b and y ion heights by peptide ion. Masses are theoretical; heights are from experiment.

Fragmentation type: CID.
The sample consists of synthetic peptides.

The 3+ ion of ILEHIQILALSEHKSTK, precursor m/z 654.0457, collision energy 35
227.175 9 b2
232.147 1 y4++
247.142 1 b4++
248.160 1 y2
300.677 2 y5++
303.684 1 b5++
335.193 6 y3
356.218 4 b3
365.198 3 y6++
408.714 5 y7++
424.255 4 b7++
463.287 5 y4
465.256 9 y8++
493.277 6 b4
500.775 3 y9++
516.316 9 b9++
557.317 8 y10++
572.858 36 b10++
600.346 13 y5
606.361 17 b5
613.859 10 y11++
616.374 63 b11++
677.888 12 y12++
729.389 14 y6
734.420 32 b6
734.430 32 y13++
749.425 9 b13++
802.960 47 y14++
813.472 14 b14++
816.421 21 y7
847.504 15 b7
856.988 6 b15++
867.481 100 y15++
907.512 19 b16++
924.023 12 y16++
929.505 10 y8
960.588 7 b8
1000.542 10 y9
1031.625 11 b9
1113.626 3 y10
1144.709 3 b10
1226.710 1 y11
1231.741 1 b11
1354.769 2 y12
1360.783 1 b12
1467.853 1 y13
1497.842 1 b13

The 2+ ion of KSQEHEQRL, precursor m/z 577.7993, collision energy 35
216.134 2 b2
273.156 2 y4++
288.203 5 y2
341.685 1 y5++
344.193 2 b3
416.262 41 y3
470.236 3 y7++
473.235 3 b4
512.252 41 b8++
513.752 100 y8++
545.304 25 y4
610.294 4 b5
682.363 24 y5
739.337 25 b6
811.406 16 y6
867.396 1 b7
939.464 9 y7
1026.496 20 y8

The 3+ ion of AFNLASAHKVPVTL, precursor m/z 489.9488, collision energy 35
219.113 12 b2
233.150 2 y2
332.218 1 y3
333.156 3 b3
397.250 1 y7++
406.706 1 b8++
429.271 2 y4
432.769 1 y8++
446.240 6 b4
470.754 1 b9++
476.285 4 y9++
511.803 13 y10++
517.277 1 b5
520.288 1 b10++
528.339 1 y5
568.345 11 y11++
568.814 8 b11++
604.309 1 b6
618.348 7 b12++
625.367 100 y12++
656.434 1 y6
668.872 12 b13++
675.346 1 b7
698.901 8 y13++
793.493 1 y7
812.405 1 b8
864.530 1 y8
940.500 1 b9
951.562 1 y9
1022.599 1 y10
1039.568 1 b10

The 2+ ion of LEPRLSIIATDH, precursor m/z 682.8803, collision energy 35
243.134 1 b2
271.104 4 y2
335.182 1 y6++
340.187 1 b3
348.706 1 b6++
372.151 5 y3
405.248 1 b7++
435.240 1 y8++
443.188 9 y4
496.288 1 b4
497.308 1 b9++
513.291 1 y9++
547.832 1 b10++
556.273 5 y5
561.817 100 y10++
605.346 1 b11++
609.372 1 b5
626.338 1 y11++
669.357 1 y6
696.404 1 b6
756.389 1 y7
809.488 8 b7
869.473 2 y8
922.572 15 b8
993.609 11 b9
1025.574 1 y9
1094.657 8 b10
1122.627 3 y10
1209.684 30 b11
1251.669 1 y11

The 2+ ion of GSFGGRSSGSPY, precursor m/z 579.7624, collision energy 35
182.081 1 y1
279.134 84 y2
292.129 1 b3
325.156 1 b7++
349.151 2 b4
366.166 5 y3
368.672 1 b8++
377.180 1 y7++
397.183 1 b9++
406.172 1 b5
423.187 3 y4
434.201 1 y9++
440.699 1 b10++
489.225 16 b11++
507.736 31 y10++
510.219 2 y5
551.252 1 y11++
562.273 11 b6
597.251 2 y6
649.305 4 b7
736.337 12 b8
753.353 2 y7
793.359 8 b9
810.374 7 y8
867.396 13 y9
880.391 100 b10
977.444 1 b11
1014.464 1 y10